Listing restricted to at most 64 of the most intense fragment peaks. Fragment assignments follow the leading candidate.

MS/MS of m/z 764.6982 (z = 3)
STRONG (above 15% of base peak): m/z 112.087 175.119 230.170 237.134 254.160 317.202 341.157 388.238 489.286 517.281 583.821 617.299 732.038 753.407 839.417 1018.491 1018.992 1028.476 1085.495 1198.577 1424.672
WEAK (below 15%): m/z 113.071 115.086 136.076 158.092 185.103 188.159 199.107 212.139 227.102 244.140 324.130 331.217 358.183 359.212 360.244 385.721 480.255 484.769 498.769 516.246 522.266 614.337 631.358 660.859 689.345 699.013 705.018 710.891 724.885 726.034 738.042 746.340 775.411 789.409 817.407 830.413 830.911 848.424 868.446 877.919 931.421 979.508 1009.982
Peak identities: 175.119 -> y1 +R, 317.202 -> b1 +(tmt)-S, 388.238 -> b2 +A, 517.281 -> b3 +E, 614.337 -> b4 +P, 385.721 -> b5²⁺ +R, 498.769 -> b7²⁺ +PE, 583.821 -> b9²⁺ +LG, 660.859 -> b11²⁺ +PG, 724.885 -> b12²⁺ +Q, 789.409 -> b13²⁺ +E, 868.446 -> b15²⁺ +TG, 158.092 -> y1-NH3, 244.140 -> y2-H3PO4, 358.183 -> y3-H3PO4, 516.246 -> y5-H3PO4, 617.299 -> y6-H3PO4, 746.340 -> y7-H3PO4, 931.421 -> y9-H3PO4, 1028.476 -> y10-H3PO4, 1085.495 -> y11-H3PO4, 1198.577 -> y12-H3PO4, 1424.672 -> y14-H3PO4, 839.417 -> y16-H3PO4²⁺, 753.407 -> b5-NH3, 979.508 -> b7-NH3, 360.244 -> a2, 489.286 -> a3, 732.038 -> precursor-H3PO4³⁺, 199.107 -> int. EP-CO, 227.102 -> int. EP, 254.160 -> int. PR, 480.255 -> int. EPRP, 112.087 -> immonium R-NH3, 230.170 -> intact tag
Best match: (tmt)-SAEPRPELGPGQETGTNS(ph)R 98%
Mods: a TMT 6/10/11-plex tag on the N-terminus and phosphorylation on S18
Elemental formula: C88[13C]4H152N28[15N]O37P
Calculated mass: 2291.0746 Da
Precursor error: -0.8 ppm
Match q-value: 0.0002
Source protein: Microtubule cross-linking factor 1 (MTCL1, Q9Y4B5)
Protein positions: 1791-1809

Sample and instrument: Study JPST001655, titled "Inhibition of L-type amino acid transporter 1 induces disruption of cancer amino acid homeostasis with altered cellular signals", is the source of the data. This sample is of Homo sapiens origin. The sample: material: biliary tract cancer cells; strain: KKU-100; time: 30 min; extract: Fe(III)-IMAC phosphopeptide enrichment. Digestion protease: trypsin. These spectra were measured on Q Exactive.